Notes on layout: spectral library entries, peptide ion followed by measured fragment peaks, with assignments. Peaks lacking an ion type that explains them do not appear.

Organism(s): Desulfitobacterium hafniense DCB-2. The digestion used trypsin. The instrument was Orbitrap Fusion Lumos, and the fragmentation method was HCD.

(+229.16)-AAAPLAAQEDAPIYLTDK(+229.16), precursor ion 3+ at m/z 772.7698
136.076 | 79 imm(Y)
183.150 | 427 int PL-CO
200.104 | 144 int AQ
211.145 | 273 int PL
230.171 | 324 whole tag
258.110 | 64 int QE
282.183 | 64 int APL
301.209 | 118 b1
344.251 | 51 a2
355.127 | 92 int QED-H2O
372.247 | 285 b2
373.137 | 93 int QED
374.209 | 146 int PIY
376.278 | 562 y1
415.289 | 90 a3
443.284 | 1000 b3
444.175 | 67 int AQED
491.306 | 250 y2
540.337 | 120 b4
592.354 | 564 y3
625.427 | 168 a5
653.422 | 897 b5
696.464 | 93 a6
705.438 | 355 y4
724.459 | 807 b6
795.497 | 403 b7
868.502 | 416 y5
923.556 | 84 b8
981.586 | 76 y6
1078.639 | 319 y7
1167.626 | 180 b10
1238.663 | 86 b11
Confidence: 0.99